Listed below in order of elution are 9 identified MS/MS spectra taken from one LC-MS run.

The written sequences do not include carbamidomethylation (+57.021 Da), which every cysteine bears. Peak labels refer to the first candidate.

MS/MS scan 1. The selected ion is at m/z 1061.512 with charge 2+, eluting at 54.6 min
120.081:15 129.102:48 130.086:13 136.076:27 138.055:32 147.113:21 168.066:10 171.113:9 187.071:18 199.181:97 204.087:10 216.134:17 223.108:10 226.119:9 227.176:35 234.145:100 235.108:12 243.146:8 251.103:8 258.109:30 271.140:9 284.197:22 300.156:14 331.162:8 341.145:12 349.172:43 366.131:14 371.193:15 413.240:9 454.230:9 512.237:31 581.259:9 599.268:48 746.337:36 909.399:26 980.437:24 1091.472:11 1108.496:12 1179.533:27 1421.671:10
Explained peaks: y1 147.113 | y2 234.145 | y3 349.172 | y4 512.237 | y5 599.268 | y6 746.337 | y7 909.399 | y8 980.437 | y9 1108.496 | y10 1179.533 | y12 1421.671 | b2 227.176 | b3 284.197 | b4 413.240 | y1-H2O 129.102 | y1-NH3 130.086 | y2-H2O 216.134 | y3-H2O 331.162 | y5-H2O 581.259 | y9-NH3 1091.472 | a2 199.181 | internal IG 171.113 | internal GE 187.071 | internal SY-CO 223.108 | internal AY 235.108 | internal NK 243.146 | internal SY 251.103 | internal GEA 258.109 | internal AQA 271.140 | internal IGE 300.156 | internal SYD 366.131 | internal IGEA 371.193 | F immonium 120.081 | Y immonium 136.076
Peptide: IIGEATDNKAQAYFSYDSK with an M+1 precursor, probability 99%
Mods: none
Chemical formula: C94H141N23O33
Precursor neutral mass: 2121.009 Da (M+1 peak)

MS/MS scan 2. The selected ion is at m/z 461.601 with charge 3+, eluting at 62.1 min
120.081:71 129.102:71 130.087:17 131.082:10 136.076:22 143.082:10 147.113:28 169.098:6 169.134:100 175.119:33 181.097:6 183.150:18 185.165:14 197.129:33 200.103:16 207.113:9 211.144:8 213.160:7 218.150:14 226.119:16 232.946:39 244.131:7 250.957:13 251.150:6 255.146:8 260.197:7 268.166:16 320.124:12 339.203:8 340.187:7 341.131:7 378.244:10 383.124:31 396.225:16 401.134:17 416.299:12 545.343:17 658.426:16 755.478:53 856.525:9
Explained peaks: y1 175.119 | y3 416.299 | y4 545.343 | y5 658.426 | y6 755.478 | y6++ 378.244 | y7 856.525 | b2 197.129 | b3 268.166 | b4 339.203 | b5 396.225 | a2 169.134 | internal AAG 200.103 | internal PLE 340.187
Peptide: [+26.0157]-AVAAGMTPLELKR, probability 90%
Mods: an acetaldehyde adduct on the N-terminus
Precursor neutral mass: 1381.781 Da

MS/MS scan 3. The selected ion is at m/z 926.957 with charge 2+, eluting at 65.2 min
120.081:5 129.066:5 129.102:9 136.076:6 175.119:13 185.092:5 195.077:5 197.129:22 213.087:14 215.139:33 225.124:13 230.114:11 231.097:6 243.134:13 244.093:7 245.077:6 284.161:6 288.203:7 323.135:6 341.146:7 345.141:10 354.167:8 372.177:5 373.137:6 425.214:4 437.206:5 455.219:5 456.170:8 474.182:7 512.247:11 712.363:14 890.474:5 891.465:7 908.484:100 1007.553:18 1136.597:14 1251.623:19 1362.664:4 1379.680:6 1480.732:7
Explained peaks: y1 175.119 | y3 425.214 | y4 512.247 | y6 712.363 | y8 908.484 | y9 1007.553 | y10 1136.597 | y11 1251.623 | y12 1379.680 | y13 1480.732 | b2 243.134 | b3 372.177 | y8-H2O 890.474 | y8-NH3 891.465 | y12-NH3 1362.664 | b2-H2O 225.124 | b3-H2O 354.167 | b4-H2O 455.219 | a2 215.139 | internal VP 197.129 | internal ET-H2O 213.087 | internal TQ 230.114 | internal ET 231.097 | internal QD 244.093 | internal DE 245.077 | internal PVS 284.161 | internal TQD 345.141 | internal QDE 373.137 | internal ETQD 474.182 | Y immonium 136.076
Peptide: EIETQDEVPVSLSSYR with an M+1 precursor, probability 99%
Mods: none
Chemical formula: C79H126N20O31
Precursor neutral mass: 1851.899 Da (M+1 peak)

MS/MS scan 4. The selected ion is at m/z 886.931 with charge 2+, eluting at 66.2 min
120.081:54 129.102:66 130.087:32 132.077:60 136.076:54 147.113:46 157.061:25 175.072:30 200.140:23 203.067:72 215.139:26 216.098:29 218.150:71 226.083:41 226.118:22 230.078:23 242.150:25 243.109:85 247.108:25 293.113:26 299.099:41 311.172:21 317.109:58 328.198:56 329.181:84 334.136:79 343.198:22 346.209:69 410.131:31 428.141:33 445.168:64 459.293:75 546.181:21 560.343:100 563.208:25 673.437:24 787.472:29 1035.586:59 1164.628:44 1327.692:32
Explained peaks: y1 147.113 | y2 218.150 | y3 346.209 | y4 459.293 | y5 560.343 | y7 787.472 | y9 1035.586 | y10 1164.628 | y11 1327.692 | b2 203.067 | b3 317.109 | b4 445.168 | y1-H2O 129.102 | y1-NH3 130.087 | y2-H2O 200.140 | y3-H2O 328.198 | y3-NH3 329.181 | b3-H2O 299.099 | b4-NH3 428.141 | a2 175.072 | internal IT 215.139 | internal TN 216.098 | internal DN 230.078 | internal LQ 242.150 | internal NQ 243.109 | internal YE 293.113 | internal TLQ 343.198 | F immonium 120.081 | Y immonium 136.076
Peptide: SDNQYEFTNITLQAK with an M+1 precursor, probability 99%
Mods: none
Chemical formula: C77H118N20O28
Precursor neutral mass: 1771.847 Da (M+1 peak)

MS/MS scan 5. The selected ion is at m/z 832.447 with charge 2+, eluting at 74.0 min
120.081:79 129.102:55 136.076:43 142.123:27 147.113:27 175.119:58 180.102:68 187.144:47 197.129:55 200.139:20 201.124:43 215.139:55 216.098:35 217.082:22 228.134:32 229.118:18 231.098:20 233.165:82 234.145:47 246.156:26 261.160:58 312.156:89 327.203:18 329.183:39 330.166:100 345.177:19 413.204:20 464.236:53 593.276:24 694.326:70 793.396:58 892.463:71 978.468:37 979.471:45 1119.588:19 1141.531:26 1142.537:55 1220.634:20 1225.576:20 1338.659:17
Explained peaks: y1 147.113 | y2 234.145 | y4 464.236 | y5 593.276 | y6 694.326 | y7 793.396 | y8 892.463 | y10 1119.588 | y11 1220.634 | b2 215.139 | b3 330.166 | y1-H2O 129.102 | y3-H2O 345.177 | b2-H2O 197.129 | b3-H2O 312.156 | a2 187.144 | internal NI-CO 200.139 | internal VT 201.124 | internal TN 216.098 | internal TD 217.082 | internal NI 228.134 | internal DL 229.118 | internal TE 231.098 | internal NIV 327.203 | internal LTN 329.183
Peptide: LTDLTNIVVTETESK with an M+1 precursor, probability 99%
Mods: none
Chemical formula: C71H123N17O28
Precursor neutral mass: 1662.879 Da (M+1 peak)

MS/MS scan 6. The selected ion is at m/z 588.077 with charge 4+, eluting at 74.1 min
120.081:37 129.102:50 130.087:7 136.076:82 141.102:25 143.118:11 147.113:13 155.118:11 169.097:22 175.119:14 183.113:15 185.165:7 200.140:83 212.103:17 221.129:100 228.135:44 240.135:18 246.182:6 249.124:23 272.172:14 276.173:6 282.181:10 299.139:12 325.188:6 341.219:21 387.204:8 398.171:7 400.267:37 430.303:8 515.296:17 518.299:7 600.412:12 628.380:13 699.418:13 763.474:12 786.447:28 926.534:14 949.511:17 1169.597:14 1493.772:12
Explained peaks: y1 175.119 | y2 272.172 | y3 400.267 | y4 515.296 | y5 628.380 | y6 699.418 | y7 786.447 | y8 949.511 | y10 1169.597 | y13 1493.772 | b2 228.135 | b3 341.219 | a2 200.140 | internal PA-CO 141.102 | internal PA 169.097 | internal PN 212.103 | internal PAA 240.135 | internal FK 276.173 | internal IPA 282.181 | internal PNI 325.188 | internal PAAF 387.204 | F immonium 120.081 | Y immonium 136.076
Peptide: NLIPAAFKPNIGYYSALDKPR with an M+1 precursor, probability 99%
Mods: none
Chemical formula: C110H170N28O29
Precursor neutral mass: 2348.279 Da (M+1 peak)

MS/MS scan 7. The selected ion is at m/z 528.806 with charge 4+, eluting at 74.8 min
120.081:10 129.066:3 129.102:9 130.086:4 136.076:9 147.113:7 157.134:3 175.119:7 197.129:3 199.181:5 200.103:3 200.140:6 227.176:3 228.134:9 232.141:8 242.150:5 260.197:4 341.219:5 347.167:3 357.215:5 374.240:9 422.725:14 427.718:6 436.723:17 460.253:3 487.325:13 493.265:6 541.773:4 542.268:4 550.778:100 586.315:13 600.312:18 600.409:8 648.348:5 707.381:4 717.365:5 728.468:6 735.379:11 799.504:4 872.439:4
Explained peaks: y1 147.113 | y2 260.197 | y3 374.240 | y4 487.325 | y5 600.409 | y7 728.468 | y8 799.504 | b5 648.348 | b6 735.379 | b7 872.439 | b7++ 436.723 | b8++ 493.265 | b9++ 550.778 | b10++ 600.312 | y1-H2O 129.102 | y1-NH3 130.086 | y3-NH3 357.215 | b2-NH3++ 120.081 | b6-H2O 717.365 | b7-H2O++ 427.718 | b9-H2O++ 541.773 | b9-NH3++ 542.268 | a6 707.381 | internal AG 129.066 | internal LI-CO 199.181 | internal AGA 200.103 | internal IN-CO 200.140 | internal LI 227.176 | internal IN 228.134 | internal IAG 242.150 | internal LIN 341.219 | Y immonium 136.076
Peptide: RVYTQSHLDVIAGALINIK with an M+1 precursor, probability 99%
Mods: none
Chemical formula: C95H159N27O27
Precursor neutral mass: 2111.195 Da (M+1 peak)

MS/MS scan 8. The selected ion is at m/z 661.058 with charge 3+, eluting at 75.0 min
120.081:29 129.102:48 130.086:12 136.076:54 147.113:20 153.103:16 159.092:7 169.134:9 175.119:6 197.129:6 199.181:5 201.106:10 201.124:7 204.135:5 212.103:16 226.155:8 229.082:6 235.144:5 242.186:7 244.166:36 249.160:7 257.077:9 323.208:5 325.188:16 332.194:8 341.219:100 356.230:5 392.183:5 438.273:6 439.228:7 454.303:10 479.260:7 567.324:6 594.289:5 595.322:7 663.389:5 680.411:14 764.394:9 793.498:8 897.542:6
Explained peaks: y1 147.113 | y2 244.166 | y3 341.219 | y4 454.303 | b2 242.186 | b3 356.230 | b5 567.324 | b6 680.411 | b7 793.498 | y1-H2O 129.102 | y1-NH3 130.086 | y2-H2O 226.155 | y3-H2O 323.208 | b6-NH3 663.389 | b6-NH3++ 332.194 | internal NP 212.103 | internal PNL 325.188 | internal YID 392.183 | internal PNLI 438.273 | internal NPNL 439.228 | Y immonium 136.076
Peptide: IKNPNLIIAGTYIDIPPK with an M+1 precursor, probability 99%
Mods: none
Chemical formula: C93H154N22O25
Precursor neutral mass: 1980.152 Da (M+1 peak)

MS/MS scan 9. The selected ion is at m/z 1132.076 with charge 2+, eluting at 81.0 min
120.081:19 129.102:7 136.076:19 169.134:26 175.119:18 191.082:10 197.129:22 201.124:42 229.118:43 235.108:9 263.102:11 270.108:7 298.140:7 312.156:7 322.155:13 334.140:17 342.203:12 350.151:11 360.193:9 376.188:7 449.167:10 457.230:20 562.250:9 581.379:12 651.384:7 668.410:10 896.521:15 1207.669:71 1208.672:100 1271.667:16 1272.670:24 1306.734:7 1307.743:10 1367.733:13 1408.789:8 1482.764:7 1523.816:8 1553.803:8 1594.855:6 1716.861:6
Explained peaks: y1 175.119 | y5 651.384 | y12 1367.733 | y13 1482.764 | y14 1553.803 | y15 1716.861 | b2 350.151 | a2 322.155 | F immonium 120.081 | Y immonium 136.076
Peptide: YWPVYADGGFENIVLLYSR with an M+1 precursor, probability 90%
Mods: none
Chemical formula: C109H152N24O29
Precursor neutral mass: 2262.137 Da (M+1 peak)

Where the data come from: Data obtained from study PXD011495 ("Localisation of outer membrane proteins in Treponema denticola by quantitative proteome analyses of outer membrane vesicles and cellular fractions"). The sample was obtained from Treponema denticola ATCC 35405. The sample: strain: ATCC 35405. For digestion, trypsin was used. Recorded with HCD fragmentation (instrument: Q Exactive).